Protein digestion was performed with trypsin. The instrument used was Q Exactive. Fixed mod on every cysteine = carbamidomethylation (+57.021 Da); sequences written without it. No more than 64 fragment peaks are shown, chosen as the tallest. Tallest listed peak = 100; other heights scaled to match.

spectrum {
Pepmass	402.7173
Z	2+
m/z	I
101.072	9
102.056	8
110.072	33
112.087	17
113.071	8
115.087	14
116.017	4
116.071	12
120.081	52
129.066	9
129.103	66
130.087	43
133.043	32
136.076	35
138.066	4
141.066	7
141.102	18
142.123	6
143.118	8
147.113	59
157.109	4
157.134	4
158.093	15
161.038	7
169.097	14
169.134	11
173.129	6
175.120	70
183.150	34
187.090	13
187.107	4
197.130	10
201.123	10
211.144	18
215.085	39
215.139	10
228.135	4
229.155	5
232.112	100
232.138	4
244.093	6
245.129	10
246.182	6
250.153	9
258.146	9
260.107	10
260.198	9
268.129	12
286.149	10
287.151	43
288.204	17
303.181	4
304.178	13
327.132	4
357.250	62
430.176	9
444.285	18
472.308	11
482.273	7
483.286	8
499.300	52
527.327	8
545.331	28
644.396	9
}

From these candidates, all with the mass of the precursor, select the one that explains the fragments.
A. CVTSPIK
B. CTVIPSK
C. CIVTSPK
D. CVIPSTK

Answer: A
Count of matched b and y ions: 7 for A, 3 for B, 2 for C and 4 for D.

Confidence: 99%
Matched peaks:
232.11 a2
129.10 y1-H2O
357.25 y3
147.11 y1
130.09 y1-NH3
133.04 a1
545.33 y5
444.29 y4
260.11 b2
644.40 y6
260.20 y2
430.18 b4-H2O